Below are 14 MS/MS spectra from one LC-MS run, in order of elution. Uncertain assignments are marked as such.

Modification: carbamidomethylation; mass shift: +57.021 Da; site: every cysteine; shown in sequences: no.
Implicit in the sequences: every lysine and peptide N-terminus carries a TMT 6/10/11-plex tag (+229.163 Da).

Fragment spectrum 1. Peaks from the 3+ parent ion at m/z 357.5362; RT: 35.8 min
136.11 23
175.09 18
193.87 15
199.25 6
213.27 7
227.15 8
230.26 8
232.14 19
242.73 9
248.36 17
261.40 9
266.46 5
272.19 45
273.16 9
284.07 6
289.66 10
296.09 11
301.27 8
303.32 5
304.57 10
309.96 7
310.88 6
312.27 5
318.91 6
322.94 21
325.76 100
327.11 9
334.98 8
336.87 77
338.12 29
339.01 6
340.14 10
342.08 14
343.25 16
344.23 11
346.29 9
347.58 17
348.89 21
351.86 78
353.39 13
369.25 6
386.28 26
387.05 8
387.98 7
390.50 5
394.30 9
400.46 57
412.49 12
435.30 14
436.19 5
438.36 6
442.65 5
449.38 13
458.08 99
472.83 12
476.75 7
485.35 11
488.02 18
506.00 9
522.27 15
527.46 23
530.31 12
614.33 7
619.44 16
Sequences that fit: none found
Neutral mass: 1069.587 Da

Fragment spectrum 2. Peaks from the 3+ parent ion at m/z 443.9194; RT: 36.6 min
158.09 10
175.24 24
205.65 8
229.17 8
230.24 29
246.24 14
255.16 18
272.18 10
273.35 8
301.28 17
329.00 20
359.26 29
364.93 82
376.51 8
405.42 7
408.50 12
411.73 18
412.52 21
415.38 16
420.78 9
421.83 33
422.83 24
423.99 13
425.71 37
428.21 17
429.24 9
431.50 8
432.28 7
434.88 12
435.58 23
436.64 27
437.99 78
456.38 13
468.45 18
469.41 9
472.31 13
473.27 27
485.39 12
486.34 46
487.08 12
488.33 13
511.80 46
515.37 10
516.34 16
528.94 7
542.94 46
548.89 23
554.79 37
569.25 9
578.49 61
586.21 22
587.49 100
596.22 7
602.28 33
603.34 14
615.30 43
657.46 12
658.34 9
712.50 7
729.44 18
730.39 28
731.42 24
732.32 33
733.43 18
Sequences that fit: {"RVQDNEIAR": "very likely"}
Precursor error: +0.0 ppm | Source protein: Vacuolar protein sorting 45A (PAPYR_2712, A0ABQ8UT32) | Position in protein: 89-97 | Neutral mass: 1328.736 Da | Residues the ladder does not order: R1-V2, Q3-D4
Annotated peaks: y1 = 175.24 | y2 = 246.24 | y4 = 488.33 | y5 = 602.28 | b2 = 485.39 | b4++ = 364.93 | b5++ = 421.83 | b6++ = 486.34 | b7++ = 542.94 | b8++ = 578.49 | y2-NH3 = 229.17 | y3 or y6++ = 359.26 | precursor-H2O+++ = 437.99 | y5 isotope = 603.34

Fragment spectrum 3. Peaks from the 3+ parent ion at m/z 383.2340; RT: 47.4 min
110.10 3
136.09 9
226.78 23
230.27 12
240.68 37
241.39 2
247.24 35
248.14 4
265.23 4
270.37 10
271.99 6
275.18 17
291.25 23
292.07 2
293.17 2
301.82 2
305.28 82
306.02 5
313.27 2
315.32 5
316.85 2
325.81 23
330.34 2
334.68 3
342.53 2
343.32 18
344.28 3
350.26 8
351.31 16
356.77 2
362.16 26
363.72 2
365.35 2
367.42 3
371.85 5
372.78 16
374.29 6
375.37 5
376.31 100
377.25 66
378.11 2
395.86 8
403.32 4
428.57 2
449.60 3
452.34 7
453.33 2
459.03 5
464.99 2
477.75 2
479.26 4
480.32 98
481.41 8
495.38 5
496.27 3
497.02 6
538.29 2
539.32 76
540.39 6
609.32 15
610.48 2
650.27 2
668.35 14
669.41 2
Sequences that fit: unassigned
Neutral mass: 1146.680 Da

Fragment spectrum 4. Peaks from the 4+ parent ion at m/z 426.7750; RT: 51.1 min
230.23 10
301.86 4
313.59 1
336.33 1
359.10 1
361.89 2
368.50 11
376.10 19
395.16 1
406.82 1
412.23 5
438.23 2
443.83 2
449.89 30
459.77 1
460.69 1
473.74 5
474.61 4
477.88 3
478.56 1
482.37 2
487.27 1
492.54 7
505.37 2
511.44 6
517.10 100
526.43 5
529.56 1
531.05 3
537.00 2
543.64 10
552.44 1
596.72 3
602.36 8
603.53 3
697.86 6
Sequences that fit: {"YKPVRPEK": "very likely"}
Precursor error: +0.4 ppm | Source protein: 26S proteasome non-ATPase regulatory subunit 1 B (PAPYR_5633, A0ABQ8UL47) | Position in protein: 872-879 | Neutral mass: 1703.071 Da | Residues the ladder does not order: Y1-K2, P3-V4, E7-K8
Annotated peaks: y2 = 505.37 | y3 = 602.36 | y3++ = 301.86 | y6++ = 477.88 | b4++ = 473.74 | b5+++ = 368.50 | y1 or b2++ = 376.10 | y3 isotope = 603.53

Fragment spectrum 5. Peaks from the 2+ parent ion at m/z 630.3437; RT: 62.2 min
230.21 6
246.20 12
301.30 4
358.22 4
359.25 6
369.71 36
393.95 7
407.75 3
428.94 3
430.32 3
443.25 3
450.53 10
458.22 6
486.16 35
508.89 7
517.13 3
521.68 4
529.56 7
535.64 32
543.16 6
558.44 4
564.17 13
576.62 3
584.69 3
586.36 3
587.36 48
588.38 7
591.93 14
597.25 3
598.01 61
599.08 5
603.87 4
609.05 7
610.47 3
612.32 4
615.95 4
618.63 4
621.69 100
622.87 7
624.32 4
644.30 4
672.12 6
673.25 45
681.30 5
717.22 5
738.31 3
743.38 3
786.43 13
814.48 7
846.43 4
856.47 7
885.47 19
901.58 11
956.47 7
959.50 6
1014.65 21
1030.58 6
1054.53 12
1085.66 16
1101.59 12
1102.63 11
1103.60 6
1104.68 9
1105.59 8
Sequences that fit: {"EAQDLVAER": "very likely"}
Precursor error: +0.7 ppm | Source protein: Uncharacterized protein (PAPYR_11871, A0ABQ8U8E3) | Position in protein: 271-279 | Neutral mass: 1258.673 Da | Residues the ladder does not order: none
Annotated peaks: y5 = 587.36 | y8 = 901.58 | b1 = 359.25 | b2 = 430.32 | b3 = 558.44 | b4 = 673.25 | b5 = 786.43 | b6 = 885.47 | b7 = 956.47 | b8 = 1085.66 | y3-NH3 = 358.22 | precursor-H2O++ = 621.69 | y5 isotope = 588.38

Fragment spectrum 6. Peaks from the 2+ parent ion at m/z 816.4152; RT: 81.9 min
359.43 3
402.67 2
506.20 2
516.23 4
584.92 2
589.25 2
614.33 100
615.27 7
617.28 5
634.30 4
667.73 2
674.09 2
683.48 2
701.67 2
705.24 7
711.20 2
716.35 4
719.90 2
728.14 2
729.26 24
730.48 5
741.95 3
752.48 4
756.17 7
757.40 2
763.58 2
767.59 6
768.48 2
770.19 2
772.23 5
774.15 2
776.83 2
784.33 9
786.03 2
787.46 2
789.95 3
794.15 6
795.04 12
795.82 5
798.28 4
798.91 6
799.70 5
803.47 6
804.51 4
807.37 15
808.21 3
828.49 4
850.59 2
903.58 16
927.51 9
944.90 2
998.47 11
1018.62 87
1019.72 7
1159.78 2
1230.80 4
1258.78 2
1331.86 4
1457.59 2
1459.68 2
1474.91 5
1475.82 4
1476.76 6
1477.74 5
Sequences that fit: no confident match
Neutral mass: 1630.816 Da

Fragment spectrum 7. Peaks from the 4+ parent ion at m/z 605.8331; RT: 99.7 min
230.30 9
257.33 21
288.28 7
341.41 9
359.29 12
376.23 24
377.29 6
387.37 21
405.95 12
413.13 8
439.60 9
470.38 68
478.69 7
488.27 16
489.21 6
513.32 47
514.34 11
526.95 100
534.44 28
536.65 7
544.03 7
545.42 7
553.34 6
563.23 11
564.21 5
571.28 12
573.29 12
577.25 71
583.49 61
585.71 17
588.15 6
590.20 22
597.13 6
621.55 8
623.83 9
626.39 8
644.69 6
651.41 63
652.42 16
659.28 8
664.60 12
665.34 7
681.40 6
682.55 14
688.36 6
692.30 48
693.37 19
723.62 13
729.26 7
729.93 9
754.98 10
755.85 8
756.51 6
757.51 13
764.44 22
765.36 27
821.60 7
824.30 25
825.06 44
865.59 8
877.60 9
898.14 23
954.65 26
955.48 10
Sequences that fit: {"EGFEPGEEAKDFLHK": "very likely"}
Precursor error: +1.7 ppm | Source protein: NEDD8-activating enzyme E1 catalytic subunit (PAPYR_10570, A0ABQ8U9H5) | Position in protein: 29-43 | Neutral mass: 2419.303 Da | Residues the ladder does not order: E1-F3, P5-E7, K10-D11
Annotated peaks: y1 = 376.23 | y2 = 513.32 | y2++ = 257.33 | y3 = 626.39 | y4++ = 387.37 | y7++ = 659.28 | y8++ = 723.62 | y11+++ = 577.25 | b3 = 563.23 | b4 = 692.30 | b7++ = 488.27 | b9++ = 588.15 | b11++ = 824.30 | b12++ = 898.14 | b13++ = 954.65 | y4-NH3 = 756.51 | b1 or y1-NH3 = 359.29 | y1 isotope = 377.29 | y2 isotope = 514.34 | b3 isotope = 564.21 | b4 isotope = 693.37

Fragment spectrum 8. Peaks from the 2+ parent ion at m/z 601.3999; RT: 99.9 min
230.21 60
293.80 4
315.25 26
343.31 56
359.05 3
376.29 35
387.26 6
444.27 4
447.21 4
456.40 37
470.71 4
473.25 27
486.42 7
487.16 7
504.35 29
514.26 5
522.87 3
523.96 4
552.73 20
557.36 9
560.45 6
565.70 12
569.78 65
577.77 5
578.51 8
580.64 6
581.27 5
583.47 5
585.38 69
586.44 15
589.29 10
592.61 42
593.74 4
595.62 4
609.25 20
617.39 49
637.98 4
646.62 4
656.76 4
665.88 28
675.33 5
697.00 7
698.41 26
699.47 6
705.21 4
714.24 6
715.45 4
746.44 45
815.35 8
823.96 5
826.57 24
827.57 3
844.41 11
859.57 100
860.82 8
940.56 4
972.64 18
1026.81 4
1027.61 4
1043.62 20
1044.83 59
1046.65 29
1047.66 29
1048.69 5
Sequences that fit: {"LLELGAK": "very likely"}
Precursor error: +0.4 ppm | Source protein: Iron hydrogenase (PAPYR_8536, A0ABQ8UAG1) | Position in protein: 865-871 | Neutral mass: 1200.785 Da | Residues the ladder does not order: none
Annotated peaks: y1 = 376.29 | y2 = 447.21 | y3 = 504.35 | y4 = 617.39 | y5 = 746.44 | y6 = 859.57 | b1 = 343.31 | b2 = 456.40 | b3 = 585.38 | b4 = 698.41 | b6 = 826.57 | y3-H2O = 486.42 | a1 = 315.25 | a3 = 557.36 | precursor-H2O++ = 592.61 | b3 isotope = 586.44 | b4 isotope = 699.47 | b6 isotope = 827.57

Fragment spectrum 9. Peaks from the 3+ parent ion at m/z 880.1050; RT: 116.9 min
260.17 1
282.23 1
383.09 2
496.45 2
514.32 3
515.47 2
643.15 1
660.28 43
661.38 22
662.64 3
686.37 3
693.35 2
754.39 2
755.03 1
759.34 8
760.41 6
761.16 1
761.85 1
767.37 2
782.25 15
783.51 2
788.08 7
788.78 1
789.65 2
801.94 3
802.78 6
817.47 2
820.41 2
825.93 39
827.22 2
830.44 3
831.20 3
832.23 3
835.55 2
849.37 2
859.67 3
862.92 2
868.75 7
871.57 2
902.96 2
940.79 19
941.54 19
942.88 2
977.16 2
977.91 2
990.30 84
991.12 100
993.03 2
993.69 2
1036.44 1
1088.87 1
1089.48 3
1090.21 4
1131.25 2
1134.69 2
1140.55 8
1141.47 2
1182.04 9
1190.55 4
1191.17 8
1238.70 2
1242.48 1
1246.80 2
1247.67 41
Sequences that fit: {"NYSQLPADEHFAGGYVPTTTLQ": "very likely"}
Precursor error: +0.7 ppm | Source protein: EGF-like domain-containing protein (PAPYR_5067, A0ABQ8UM10) | Position in protein: 442-463 | Neutral mass: 2637.293 Da | Residues the ladder does not order: N1-E9, H10-A12, G14-Y15, P17-Q22
Annotated peaks: y6 = 660.28 | y7 = 759.34 | b9 = 1247.67 | b12++ = 801.94 | b13++ = 830.44 | b15++ = 940.79 | b16++ = 990.30 | b20-NH3++ = 1182.04 | y6 isotope = 661.38

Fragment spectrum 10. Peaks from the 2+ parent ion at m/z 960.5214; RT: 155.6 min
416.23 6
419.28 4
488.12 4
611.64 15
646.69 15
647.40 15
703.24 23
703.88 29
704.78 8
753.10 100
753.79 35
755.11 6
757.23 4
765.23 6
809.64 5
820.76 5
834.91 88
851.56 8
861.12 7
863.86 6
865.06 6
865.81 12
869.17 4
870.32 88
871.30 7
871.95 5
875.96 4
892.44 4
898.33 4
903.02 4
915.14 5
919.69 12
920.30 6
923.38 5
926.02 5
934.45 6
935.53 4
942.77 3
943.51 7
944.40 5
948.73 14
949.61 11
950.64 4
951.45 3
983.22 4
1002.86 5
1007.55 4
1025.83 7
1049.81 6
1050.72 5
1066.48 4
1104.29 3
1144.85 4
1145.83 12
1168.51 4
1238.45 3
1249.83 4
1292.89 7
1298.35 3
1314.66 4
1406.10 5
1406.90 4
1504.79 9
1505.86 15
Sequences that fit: unknown
Neutral mass: 1919.028 Da

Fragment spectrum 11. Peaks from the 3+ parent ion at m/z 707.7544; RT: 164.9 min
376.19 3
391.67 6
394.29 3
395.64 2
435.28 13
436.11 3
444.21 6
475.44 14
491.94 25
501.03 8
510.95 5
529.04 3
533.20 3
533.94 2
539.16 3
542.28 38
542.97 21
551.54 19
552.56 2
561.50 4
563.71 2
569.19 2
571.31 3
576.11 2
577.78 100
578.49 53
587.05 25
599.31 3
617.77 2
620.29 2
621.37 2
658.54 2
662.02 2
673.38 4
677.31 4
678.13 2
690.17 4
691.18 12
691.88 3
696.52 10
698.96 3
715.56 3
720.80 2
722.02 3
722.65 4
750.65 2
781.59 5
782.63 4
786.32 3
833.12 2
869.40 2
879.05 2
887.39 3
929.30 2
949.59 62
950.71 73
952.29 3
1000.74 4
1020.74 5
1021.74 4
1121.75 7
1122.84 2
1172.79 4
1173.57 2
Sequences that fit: {"DGALEATLTAPAPLGLLLR": "very likely"}
Precursor error: +0.3 ppm | Source protein: Serine threonine protein kinase (PAPYR_6891, A0ABQ8ULJ4) | Position in protein: 399-417 | Neutral mass: 2120.241 Da | Residues the ladder does not order: D1-E5, A6-L8, P11-A12, P13-R19
Annotated peaks: y7 = 781.59 | y9 = 949.59 | y9++ = 475.44 | y10 = 1020.74 | y10++ = 510.95 | y11 = 1121.75 | y11++ = 561.50 | b5 = 715.56 | b8 = 1000.74 | b9++ = 551.54 | b10 = 1172.79 | b10++ = 587.05 | b9-H2O++ = 542.28 | b10-H2O++ = 577.78 | y11 isotope = 1122.84

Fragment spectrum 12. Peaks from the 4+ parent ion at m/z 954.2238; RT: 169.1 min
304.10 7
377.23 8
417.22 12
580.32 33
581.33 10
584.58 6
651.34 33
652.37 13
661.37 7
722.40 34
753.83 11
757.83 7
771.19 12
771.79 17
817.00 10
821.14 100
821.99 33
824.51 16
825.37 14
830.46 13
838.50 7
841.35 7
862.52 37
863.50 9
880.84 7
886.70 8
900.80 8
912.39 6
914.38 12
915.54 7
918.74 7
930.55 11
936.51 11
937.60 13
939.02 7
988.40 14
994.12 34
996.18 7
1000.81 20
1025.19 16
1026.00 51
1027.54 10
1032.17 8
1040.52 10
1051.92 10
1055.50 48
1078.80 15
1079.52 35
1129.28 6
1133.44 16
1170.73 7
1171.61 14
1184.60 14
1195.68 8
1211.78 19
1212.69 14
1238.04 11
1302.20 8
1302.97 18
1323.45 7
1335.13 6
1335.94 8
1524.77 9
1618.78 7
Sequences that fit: {"EKQEEFEYVPYVEEMTLCDTLAAYLER": "very likely"}
Precursor error: +2.4 ppm | Source protein: Cytosolic iron-sulfur protein assembly protein CIAO1 homolog (PAPYR_1294, A0ABQ8USK4) | Position in protein: 702-728 | Neutral mass: 3812.866 Da | Residues the ladder does not order: E1-Y8, P10-V12, E13-L17, C18-D19, T20-L21, E26-R27
Annotated peaks: y2 = 304.10 | y3 = 417.22 | y4 = 580.32 | y5 = 651.34 | y6 = 722.40 | y8 = 936.51 | y10 = 1211.78 | b8++ = 771.79 | b9++ = 821.14 | b12++ = 1000.81 | b17++ = 1302.20 | b8-NH3 = 1524.77 | y4 isotope = 581.33 | y5 isotope = 652.37 | y10 isotope = 1212.69

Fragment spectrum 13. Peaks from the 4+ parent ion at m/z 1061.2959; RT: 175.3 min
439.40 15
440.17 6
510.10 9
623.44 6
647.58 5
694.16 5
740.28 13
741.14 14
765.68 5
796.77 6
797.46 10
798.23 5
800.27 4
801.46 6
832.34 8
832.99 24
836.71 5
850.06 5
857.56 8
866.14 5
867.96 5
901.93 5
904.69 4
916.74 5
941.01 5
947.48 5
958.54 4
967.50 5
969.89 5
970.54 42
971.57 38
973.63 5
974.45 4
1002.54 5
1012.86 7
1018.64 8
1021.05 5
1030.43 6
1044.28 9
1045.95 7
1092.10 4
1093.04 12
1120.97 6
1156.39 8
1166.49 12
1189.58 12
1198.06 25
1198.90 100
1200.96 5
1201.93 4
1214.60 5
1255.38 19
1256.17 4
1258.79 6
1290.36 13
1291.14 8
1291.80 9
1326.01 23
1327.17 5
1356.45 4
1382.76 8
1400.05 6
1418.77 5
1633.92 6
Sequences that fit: {"LVTAWGIPLLDAIAAIPIPHEEEM[Oxidation]HGPECCWNK": "very likely"}
Precursor error: +0.6 ppm | Source protein: Phosphorylase superfamily protein (PAPYR_2358, A0ABQ8UQ64) | Position in protein: 265-297 | Neutral mass: 4241.154 Da | Residues the ladder does not order: L1-G6, P8-I13, A15-I16, P17-I18, H20-K33
Annotated peaks: y14++ = 1044.28 | y15++ = 1093.04 | y17++ = 1198.06 | y19++ = 1290.36 | y20++ = 1326.01 | b6 = 857.56 | b7 = 970.54

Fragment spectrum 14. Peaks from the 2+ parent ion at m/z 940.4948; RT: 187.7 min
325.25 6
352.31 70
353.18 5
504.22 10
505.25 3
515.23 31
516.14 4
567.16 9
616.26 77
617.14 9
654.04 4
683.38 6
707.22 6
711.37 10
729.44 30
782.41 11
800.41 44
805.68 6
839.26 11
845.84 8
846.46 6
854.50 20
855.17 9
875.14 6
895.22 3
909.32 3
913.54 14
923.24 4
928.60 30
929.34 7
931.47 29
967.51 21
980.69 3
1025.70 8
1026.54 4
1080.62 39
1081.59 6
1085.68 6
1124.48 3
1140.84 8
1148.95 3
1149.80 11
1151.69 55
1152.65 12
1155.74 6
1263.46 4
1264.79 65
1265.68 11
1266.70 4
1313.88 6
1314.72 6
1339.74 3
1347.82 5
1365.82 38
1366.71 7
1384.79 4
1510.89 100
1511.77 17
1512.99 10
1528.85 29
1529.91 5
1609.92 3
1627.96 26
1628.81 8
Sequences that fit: no peptide assigned
Neutral mass: 1878.975 Da

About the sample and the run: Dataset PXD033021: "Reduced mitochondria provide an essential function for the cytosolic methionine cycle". Taxon: Paratrimastix pyriformis. The digest was prepared with trypsin. Measured on Orbitrap Fusion (CID). Fragment masses are of low resolution, good to about 0.5 m/z.